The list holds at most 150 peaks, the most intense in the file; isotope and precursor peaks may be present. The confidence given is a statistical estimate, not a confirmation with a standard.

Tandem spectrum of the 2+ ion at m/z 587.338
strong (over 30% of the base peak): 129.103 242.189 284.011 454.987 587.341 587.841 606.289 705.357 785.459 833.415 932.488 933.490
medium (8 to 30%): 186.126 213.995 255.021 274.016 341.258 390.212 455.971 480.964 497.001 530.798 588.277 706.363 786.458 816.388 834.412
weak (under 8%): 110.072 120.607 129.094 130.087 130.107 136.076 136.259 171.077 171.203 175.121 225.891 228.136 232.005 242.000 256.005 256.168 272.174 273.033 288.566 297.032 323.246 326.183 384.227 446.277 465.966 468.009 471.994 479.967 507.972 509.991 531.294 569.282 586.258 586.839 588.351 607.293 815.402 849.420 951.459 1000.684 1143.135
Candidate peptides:
- LKVQVTDTNR (confidence 99%)
Modified residues: none
Formula: C49H88N16O17
Theoretical neutral mass: 1172.6513 Da
Cleavages seen: 7 of 9
Source protein: Exocyst complex component 6 (EXOC6, Q8TAG9)
Residues: 90-99
Measured neutral mass: 1172.661 Da
Order not fixed by the main ion series: T6-D7, T8-N9
Explained peaks: 175.121 (y1) | 390.212 (y3) | 606.289 (y5) | 705.357 (y6) | 833.415 (y7) | 932.488 (y8) | 530.798 (y9^2) | 242.189 (b2) | 341.258 (b3) | 815.402 (y7-18) | 816.388 (y7-17) | 323.246 (b3-18) | 384.227 (b7-17^2) | 587.341 (prec^2) | 531.294 (y9^2 13C) | 587.841 (prec^2 13C) | 607.293 (y5 13C) | 706.363 (y6 13C) | 834.412 (y7 13C) | 933.490 (y8 13C)

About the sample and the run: Species: Homo sapiens. Cleaved with trypsin. Fragmentation was carried out by HCD.